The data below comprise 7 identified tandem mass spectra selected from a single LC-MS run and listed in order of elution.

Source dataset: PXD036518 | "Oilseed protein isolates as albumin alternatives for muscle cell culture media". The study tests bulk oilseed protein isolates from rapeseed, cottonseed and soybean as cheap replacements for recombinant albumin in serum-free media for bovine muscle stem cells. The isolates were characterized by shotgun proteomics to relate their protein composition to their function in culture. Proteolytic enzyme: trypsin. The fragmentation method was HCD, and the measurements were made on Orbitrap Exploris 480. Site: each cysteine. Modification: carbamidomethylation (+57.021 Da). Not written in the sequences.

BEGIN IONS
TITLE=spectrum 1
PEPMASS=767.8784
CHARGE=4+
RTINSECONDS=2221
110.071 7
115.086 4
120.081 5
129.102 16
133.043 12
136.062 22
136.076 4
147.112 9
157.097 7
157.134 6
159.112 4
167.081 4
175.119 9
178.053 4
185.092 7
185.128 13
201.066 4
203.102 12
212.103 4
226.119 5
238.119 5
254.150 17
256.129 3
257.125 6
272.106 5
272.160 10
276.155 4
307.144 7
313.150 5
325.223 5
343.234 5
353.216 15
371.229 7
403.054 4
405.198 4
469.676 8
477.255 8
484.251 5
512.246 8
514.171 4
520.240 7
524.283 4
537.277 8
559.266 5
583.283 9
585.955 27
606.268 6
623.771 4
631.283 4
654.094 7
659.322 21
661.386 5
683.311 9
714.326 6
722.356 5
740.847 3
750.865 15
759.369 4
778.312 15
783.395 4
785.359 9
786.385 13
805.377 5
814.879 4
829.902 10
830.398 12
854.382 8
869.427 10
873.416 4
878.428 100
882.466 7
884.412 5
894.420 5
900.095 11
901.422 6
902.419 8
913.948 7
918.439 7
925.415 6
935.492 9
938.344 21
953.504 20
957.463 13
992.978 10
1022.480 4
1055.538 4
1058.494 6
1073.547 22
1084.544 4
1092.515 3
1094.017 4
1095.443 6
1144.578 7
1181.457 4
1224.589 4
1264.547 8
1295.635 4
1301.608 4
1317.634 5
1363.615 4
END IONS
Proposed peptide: LASVPSGGGGVAMASAPSAGGGGGAAPAEDKKEEK
Estimated confidence: 0.99
Mods: none | Molecular formula: C127H210N38O48S | Calculated monoisotopic mass: 3067.4880 Da | Precursor mass error: -1.2 ppm | Share of listed intensity explained: 57%
What each peak is: y_1-H2O at 129.10 | y_1 at 147.11 | int(GV) at 157.10 | a_2 at 157.13 | int(PS-H2O) at 167.08 | int(PS) at 185.09 | b_2 at 185.13 | y_3(2+) at 203.10 | int(SAP-H2O) at 238.12 | b_3-H2O at 254.15 | int(SAP) at 256.13 | int(GGAA) at 257.13 | b_3 at 272.16 | y_2 at 276.16 | int(PSAG) at 313.15 | a_4 at 343.23 | b_4-H2O at 353.22 | b_4 at 371.23 | y_3 at 405.20 | y_9(2+) at 537.28 | y_19(3+) at 585.96 | y_5 at 661.39 | y_15(2+) at 722.36 | y_16(2+) at 750.87 | b_10 at 783.40 | y_17(2+) at 786.39 | y_18(2+) at 829.90 | y_18(2+) 13C at 830.40 | y_19-H2O(2+) at 869.43 | y_19(2+) at 878.43 | b_11 at 882.47 | y_31(3+) at 900.10 | y_20(2+) at 913.95 | b_12-H2O at 935.49 | b_12 at 953.50 | y_21(2+) at 957.46 | y_22(2+) at 992.98 | y_9-H2O at 1055.54 | y_23(2+) at 1058.49 | y_9 at 1073.55 | b_13 at 1084.54 | y_24(2+) at 1094.02 | y_10 at 1144.58 | b_16-H2O at 1295.64

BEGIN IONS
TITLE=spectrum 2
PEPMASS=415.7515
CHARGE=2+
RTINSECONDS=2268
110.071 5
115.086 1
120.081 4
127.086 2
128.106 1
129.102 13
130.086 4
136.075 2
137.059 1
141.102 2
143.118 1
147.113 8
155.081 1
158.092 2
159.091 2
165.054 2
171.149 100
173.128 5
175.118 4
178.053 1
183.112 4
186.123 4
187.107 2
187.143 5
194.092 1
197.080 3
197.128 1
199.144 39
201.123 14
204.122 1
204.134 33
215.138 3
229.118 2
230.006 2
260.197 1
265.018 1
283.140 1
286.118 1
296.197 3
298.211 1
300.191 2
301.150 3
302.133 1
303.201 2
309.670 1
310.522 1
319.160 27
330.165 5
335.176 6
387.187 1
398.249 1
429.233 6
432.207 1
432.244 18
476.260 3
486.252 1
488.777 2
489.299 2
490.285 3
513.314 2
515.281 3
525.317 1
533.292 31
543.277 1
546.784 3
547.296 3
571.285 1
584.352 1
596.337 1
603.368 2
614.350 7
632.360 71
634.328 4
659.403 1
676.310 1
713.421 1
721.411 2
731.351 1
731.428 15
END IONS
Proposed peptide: VVVTLDGK
Estimated confidence: 0.99
Mods: none | Molecular formula: C37H67N9O12 | Calculated monoisotopic mass: 829.4909 Da | Precursor mass error: -3.0 ppm | Share of listed intensity explained: 82%
What each peak is: y_1-H2O at 129.10 | y_1-NH3 at 130.09 | y_1 at 147.11 | a_2 at 171.15 | int(VT-CO) at 173.13 | int(VT-H2O) at 183.11 | y_2-H2O at 186.12 | y_2-NH3 at 187.11 | int(TL-CO) at 187.14 | int(TL-H2O) at 197.13 | b_2 at 199.14 | int(VT) at 201.12 | y_2 at 204.13 | int(TL) at 215.14 | int(LD) at 229.12 | b_3 at 298.21 | int(VVT) at 300.19 | y_3-H2O at 301.15 | y_3-NH3 at 302.13 | y_3 at 319.16 | int(TLD) at 330.17 | int(TLDG) at 387.19 | int(VTLD) at 429.23 | y_4 at 432.24 | y_5-H2O at 515.28 | y_5 at 533.29 | y_6-H2O at 614.35 | y_6 at 632.36 | y_7-H2O at 713.42 | y_7 at 731.43

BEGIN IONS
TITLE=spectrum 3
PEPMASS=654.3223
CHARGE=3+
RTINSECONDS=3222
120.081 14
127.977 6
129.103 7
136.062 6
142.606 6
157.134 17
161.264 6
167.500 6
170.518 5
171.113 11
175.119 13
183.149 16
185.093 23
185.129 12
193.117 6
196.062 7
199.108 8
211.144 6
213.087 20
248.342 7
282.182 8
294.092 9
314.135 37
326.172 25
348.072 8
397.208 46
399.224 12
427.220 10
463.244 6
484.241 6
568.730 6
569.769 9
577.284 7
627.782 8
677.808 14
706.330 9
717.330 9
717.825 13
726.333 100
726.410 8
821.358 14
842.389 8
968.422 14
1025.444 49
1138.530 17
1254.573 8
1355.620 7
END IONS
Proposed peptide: DPIAIPTDLGFDENCKR
Estimated confidence: 0.90
Mods: only the fixed ones | Molecular formula: C84H133N23O29S | Calculated monoisotopic mass: 1959.9360 Da | Precursor mass error: +4.6 ppm | Share of listed intensity explained: 79%
What each peak is: F immonium at 120.08 | int(IA-CO) at 157.13 | int(LG) at 171.11 | y_1 at 175.12 | int(PI-CO) at 183.15 | a_2 at 185.09 | int(IA) at 185.13 | int(PT) at 199.11 | int(PI) at 211.14 | b_2 at 213.09 | int(PIA) at 282.18 | int(PTD) at 314.14 | b_3 at 326.17 | b_4 at 397.21 | int(IPTD) at 427.22 | y_3 at 463.24 | int(PTDLG) at 484.24 | y_9(2+) at 569.77 | y_4 at 577.28 | y_11(2+) at 677.81 | y_5 at 706.33 | y_12-H2O(2+) at 717.33 | y_12-NH3(2+) at 717.83 | y_12(2+) at 726.33 | y_6 at 821.36 | y_7 at 968.42 | y_8 at 1025.44 | y_9 at 1138.53

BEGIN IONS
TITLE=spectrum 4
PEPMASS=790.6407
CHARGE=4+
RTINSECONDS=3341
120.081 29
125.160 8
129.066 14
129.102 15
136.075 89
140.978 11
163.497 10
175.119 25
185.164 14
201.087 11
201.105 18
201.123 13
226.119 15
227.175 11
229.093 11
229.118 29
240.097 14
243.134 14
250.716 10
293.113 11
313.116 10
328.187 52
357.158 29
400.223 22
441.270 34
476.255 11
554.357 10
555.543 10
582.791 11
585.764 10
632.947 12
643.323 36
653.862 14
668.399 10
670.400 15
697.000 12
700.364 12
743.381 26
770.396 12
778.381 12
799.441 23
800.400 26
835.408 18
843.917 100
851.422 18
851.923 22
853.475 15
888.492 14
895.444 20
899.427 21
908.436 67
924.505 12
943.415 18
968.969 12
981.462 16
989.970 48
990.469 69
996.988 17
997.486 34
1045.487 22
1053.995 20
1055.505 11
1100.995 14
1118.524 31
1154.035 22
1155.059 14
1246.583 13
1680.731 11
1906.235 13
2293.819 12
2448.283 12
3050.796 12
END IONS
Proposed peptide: IDVLINNAAEQYESNSIEEIDEPRLER
Estimated confidence: 0.99
Mods: none | Molecular formula: C134H215N37O51 | Calculated monoisotopic mass: 3158.5368 Da | Precursor mass error: -1.0 ppm | Share of listed intensity explained: 62%
What each peak is: Y immonium at 136.08 | y_1 at 175.12 | int(AE) at 201.09 | a_2 at 201.12 | int(LI) at 227.18 | int(NN) at 229.09 | b_2 at 229.12 | int(IE) at 243.13 | int(YE) at 293.11 | b_3 at 328.19 | y_6(2+) at 400.22 | b_4 at 441.27 | b_5 at 554.36 | y_10(2+) at 643.32 | b_6 at 668.40 | y_5 at 670.40 | y_12(2+) at 743.38 | y_6 at 799.44 | y_13(2+) at 800.40 | y_14-NH3(2+) at 835.41 | y_14(2+) at 843.92 | b_8 at 853.48 | y_15-H2O(2+) at 899.43 | y_15(2+) at 908.44 | b_9 at 924.51 | y_16-NH3(2+) at 981.46 | y_16(2+) at 989.97 | y_16(2+) 13C at 990.47 | y_17-NH3(2+) at 1045.49 | y_17(2+) at 1054.00 | y_18(2+) at 1118.52 | y_19(2+) at 1154.04 | y_21(2+) at 1246.58

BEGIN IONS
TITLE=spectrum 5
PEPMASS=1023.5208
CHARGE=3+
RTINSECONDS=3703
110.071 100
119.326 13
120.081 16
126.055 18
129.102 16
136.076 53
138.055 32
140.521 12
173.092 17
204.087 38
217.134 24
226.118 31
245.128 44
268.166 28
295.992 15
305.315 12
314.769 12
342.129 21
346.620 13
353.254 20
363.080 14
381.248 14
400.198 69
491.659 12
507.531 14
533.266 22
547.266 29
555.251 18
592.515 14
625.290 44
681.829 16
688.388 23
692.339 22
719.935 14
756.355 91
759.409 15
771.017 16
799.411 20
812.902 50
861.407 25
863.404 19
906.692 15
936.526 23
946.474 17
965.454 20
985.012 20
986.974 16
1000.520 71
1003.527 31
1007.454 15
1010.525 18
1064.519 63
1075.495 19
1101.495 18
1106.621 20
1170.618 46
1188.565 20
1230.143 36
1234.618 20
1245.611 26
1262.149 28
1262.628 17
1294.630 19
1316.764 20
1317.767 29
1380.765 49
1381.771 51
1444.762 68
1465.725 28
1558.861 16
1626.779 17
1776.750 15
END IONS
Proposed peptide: VYHFWQVDLGHELPIGLPNIM(ox)M(ox)AVTR
Estimated confidence: 0.90
Mods: oxidation on M21 and oxidation on M22 | Molecular formula: C141H214N36O37S2 | Calculated monoisotopic mass: 3067.5412 Da | Precursor mass error: -0.2 ppm | Share of listed intensity explained: 47%
What each peak is: H immonium at 110.07 | F immonium at 120.08 | Y immonium at 136.08 | b_2-H2O at 245.13 | int(PIG) at 268.17 | int(LPIG) at 381.25 | b_3 at 400.20 | b_4 at 547.27 | b_12(2+) at 756.36 | b_13(2+) at 812.90 | b_6 at 861.41 | b_16(2+) at 946.47 | y_9-CH4SO at 1000.52 | y_9 at 1064.52 | b_8 at 1075.50 | b_9 at 1188.57 | y_11 at 1234.62 | b_10 at 1245.61 | y_13-CH4SO at 1380.77 | y_13-CH4SO 13C at 1381.77 | y_13 at 1444.76

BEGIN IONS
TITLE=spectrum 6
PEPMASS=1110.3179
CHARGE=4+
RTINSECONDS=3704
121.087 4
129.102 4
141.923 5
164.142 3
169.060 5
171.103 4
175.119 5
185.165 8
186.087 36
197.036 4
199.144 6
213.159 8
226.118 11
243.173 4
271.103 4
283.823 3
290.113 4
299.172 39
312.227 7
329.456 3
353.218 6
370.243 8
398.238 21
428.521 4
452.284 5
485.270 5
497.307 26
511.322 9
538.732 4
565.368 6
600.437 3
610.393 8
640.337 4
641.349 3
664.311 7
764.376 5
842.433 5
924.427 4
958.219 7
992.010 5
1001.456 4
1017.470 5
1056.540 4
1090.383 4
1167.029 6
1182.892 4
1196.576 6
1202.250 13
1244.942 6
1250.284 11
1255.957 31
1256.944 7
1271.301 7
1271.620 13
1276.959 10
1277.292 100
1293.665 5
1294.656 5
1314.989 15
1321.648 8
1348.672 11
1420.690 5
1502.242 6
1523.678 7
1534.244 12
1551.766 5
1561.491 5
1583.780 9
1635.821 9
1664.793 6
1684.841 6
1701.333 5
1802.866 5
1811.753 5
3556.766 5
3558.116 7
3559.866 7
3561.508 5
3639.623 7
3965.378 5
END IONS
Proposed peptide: GQLVVIPQGFAYVVQSHQNNFEWISFKTNANAM(ox)VSTLAGR
Estimated confidence: 0.90
Mods: oxidation on M33 | Molecular formula: C200H305N55O58S | Calculated monoisotopic mass: 4437.2328 Da | Precursor mass error: +2.2 ppm | Share of listed intensity explained: 29%
What each peak is: b_2-NH3 at 169.06 | y_1 at 175.12 | b_2 at 186.09 | b_3 at 299.17 | int(LVV) at 312.23 | a_4 at 370.24 | b_4 at 398.24 | b_5 at 497.31 | b_6 at 610.39 | int(PQGFAY) at 664.31 | y_16(2+) at 842.43 | y_18(2+) at 992.01 | y_19(2+) at 1056.54 | y_31(3+) at 1182.89 | y_34(3+) at 1276.96 | y_13 at 1321.65 | y_29(2+) at 1664.79

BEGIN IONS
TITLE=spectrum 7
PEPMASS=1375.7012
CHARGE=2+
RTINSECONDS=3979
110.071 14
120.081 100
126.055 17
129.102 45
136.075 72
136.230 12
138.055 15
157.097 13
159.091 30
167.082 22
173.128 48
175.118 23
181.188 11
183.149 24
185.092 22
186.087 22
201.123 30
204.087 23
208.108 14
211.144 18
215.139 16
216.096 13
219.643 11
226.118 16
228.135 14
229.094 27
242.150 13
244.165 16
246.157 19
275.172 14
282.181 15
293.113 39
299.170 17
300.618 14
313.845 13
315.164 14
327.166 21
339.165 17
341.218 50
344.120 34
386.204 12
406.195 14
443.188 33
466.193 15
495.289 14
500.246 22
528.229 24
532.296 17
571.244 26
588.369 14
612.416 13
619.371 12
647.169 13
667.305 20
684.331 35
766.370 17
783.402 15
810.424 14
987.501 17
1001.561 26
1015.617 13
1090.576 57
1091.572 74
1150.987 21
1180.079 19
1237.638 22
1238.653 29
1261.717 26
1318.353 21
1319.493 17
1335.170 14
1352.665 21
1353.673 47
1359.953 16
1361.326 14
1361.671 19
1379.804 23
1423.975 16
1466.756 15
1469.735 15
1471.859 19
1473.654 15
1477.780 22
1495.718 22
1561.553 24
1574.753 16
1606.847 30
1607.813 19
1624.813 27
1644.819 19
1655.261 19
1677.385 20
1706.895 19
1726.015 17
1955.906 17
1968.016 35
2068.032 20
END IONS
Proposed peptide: NNDVQLVDFVESEFLGEQVEAIKK
Estimated confidence: 0.90
Mods: none | Molecular formula: C122H192N30O42 | Calculated monoisotopic mass: 2749.3810 Da | Precursor mass error: +2.5 ppm | Share of listed intensity explained: 28%
What each peak is: F immonium at 120.08 | y_1-H2O at 129.10 | b_2 at 229.09 | int(VQL) at 341.22 | b_3 at 344.12 | b_4 at 443.19 | b_5 at 571.24 | y_5 at 588.37 | b_6-NH3 at 667.31 | b_6 at 684.33 | b_7-NH3 at 766.37 | b_7 at 783.40 | y_9 at 1001.56 | y_19(2+) at 1090.58 | y_11 at 1261.72 | y_13 at 1477.78 | y_14 at 1606.85 | y_17 at 1968.02